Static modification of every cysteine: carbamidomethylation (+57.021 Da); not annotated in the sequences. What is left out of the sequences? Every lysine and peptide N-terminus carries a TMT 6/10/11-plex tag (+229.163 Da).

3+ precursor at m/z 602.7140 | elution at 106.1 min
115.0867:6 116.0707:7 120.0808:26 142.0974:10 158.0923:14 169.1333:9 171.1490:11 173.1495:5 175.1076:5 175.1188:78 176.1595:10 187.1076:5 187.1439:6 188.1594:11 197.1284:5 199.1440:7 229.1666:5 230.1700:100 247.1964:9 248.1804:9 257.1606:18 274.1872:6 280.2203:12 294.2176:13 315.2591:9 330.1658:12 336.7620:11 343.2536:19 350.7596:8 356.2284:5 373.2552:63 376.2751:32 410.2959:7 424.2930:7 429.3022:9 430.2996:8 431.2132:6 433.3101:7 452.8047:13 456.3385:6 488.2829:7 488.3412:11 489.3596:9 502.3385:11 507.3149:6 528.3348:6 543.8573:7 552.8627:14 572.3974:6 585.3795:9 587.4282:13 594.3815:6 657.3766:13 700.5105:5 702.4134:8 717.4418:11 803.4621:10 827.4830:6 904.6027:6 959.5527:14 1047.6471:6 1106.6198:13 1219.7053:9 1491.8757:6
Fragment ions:
120.0808 F immonium
158.0923 y1-17
171.1490 int. VV-28
175.1188 y1
199.1440 int. VV
230.1700 cleaved tag
257.1606 y2-17
274.1872 y2
294.2176 b1^2
330.1658 int. TLD
350.7596 b2^2
356.2284 y3-17
373.2552 y3
424.2930 b3^2
431.2132 int. TTLD
452.8047 b4^2
488.2829 y4
502.3385 b5^2
543.8573 b6-18^2
552.8627 b6^2
587.4282 b1
594.3815 b7-18^2
700.5105 b2
702.4134 y6
717.4418 b9^2
803.4621 y7
904.6027 b4
959.5527 y9
1106.6198 y10
1219.7053 y11
Candidates, best first: {"KLFGVTTLDVVR": 0.99}
Matched intensity: 64%; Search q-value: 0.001; Precursor neutral mass: 1805.120 Da; Residues whose order the peaks leave open: T7-L8

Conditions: Protease used: trypsin. Which instrument and fragmentation? Q Exactive and HCD.